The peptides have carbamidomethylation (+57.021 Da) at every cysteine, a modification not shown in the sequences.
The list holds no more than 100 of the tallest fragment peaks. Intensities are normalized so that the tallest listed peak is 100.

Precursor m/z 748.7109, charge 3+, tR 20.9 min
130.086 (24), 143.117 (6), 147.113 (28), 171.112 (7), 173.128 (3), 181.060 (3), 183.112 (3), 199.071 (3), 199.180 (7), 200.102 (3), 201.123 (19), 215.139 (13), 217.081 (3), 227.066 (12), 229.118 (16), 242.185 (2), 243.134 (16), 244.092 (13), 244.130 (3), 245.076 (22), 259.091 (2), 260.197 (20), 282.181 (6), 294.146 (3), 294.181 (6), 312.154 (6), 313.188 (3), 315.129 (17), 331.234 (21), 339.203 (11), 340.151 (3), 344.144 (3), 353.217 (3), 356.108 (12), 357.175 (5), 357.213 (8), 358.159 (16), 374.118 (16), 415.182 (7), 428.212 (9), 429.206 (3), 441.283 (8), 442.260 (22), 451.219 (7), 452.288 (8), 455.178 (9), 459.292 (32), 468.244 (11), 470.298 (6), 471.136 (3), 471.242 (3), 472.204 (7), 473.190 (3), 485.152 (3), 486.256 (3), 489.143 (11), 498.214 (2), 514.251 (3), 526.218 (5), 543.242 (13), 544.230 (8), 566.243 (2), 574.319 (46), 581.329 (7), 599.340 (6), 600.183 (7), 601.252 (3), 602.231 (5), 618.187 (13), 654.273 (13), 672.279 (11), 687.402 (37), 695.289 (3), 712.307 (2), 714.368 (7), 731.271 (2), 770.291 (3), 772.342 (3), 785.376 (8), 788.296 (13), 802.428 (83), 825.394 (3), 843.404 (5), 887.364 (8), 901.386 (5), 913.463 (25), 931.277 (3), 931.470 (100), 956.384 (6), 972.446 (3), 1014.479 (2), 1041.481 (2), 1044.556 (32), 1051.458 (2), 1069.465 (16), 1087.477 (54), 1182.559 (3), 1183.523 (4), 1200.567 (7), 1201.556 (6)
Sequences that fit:
1. LSVGLEDEEDLLEDLDQALK: firm, 99%
Modifications: none
Molecular formula: C96H158N22O39
Error: +2.3 ppm
Intensity explained: 80%
From protein: Cystathionine gamma-lyase (CTH, P32929)
Location: 376-395
Organism: Homo sapiens
Precursor neutral mass: 2243.111 Da
Peak identities: y(1)-NH3+ at 130.086, GL-CO internal at 143.117, y(1)+ at 147.113, GL internal at 171.112, a(2)+ at 173.128, b(2)-H2O+ at 183.112, QA internal at 200.102, b(2)+ at 201.123, LE-CO internal at 215.139, ED-CO internal at 217.081, ED-H2O internal at 227.066, DL internal at 229.118, y(2)-H2O+ at 242.185, LE internal at 243.134, DQ internal at 244.092, SVG internal at 244.130, ED internal at 245.076, EE internal at 259.091, y(2)+ at 260.197, b(3)-H2O+ at 282.181, QAL internal at 313.188, DQA internal at 315.129, y(3)+ at 331.234, b(4)-H2O+ at 339.203, LED-H2O internal at 340.151, DLD internal at 344.144, EDE-H2O internal at 356.108, LDQ internal at 357.175, b(4)+ at 357.213, LED internal at 358.159, EDE internal at 374.118, GLED internal at 415.182, LDQA internal at 428.212, y(4)-H2O+ at 441.283, y(4)-NH3+ at 442.260, b(5)-H2O+ at 452.288, y(4)+ at 459.292, b(5)+ at 470.298, EDLL internal at 471.242, DLDQ internal at 472.204, EDLD internal at 473.190, DEED internal at 489.143, y(5)+ at 574.319, b(6)-H2O+ at 581.329, b(6)+ at 599.340, y(6)+ at 687.402, b(7)+ at 714.368, y(7)+ at 802.428, b(8)-H2O+ at 825.394, b(8)+ at 843.404, y(8)-H2O+ at 913.463, y(8)+ at 931.470, b(9)+ at 972.446, y(9)+ at 1044.556, b(10)-H2O+ at 1069.465, b(10)+ at 1087.477, b(11)-H2O+ at 1182.559, b(11)+ at 1200.567

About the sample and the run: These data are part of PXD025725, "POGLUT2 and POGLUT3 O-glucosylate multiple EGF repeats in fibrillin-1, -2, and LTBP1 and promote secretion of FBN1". Taxonomy: Homo sapiens. Proteins were proteolysed with trypsin. How were the spectra acquired? On Q Exactive, using HCD.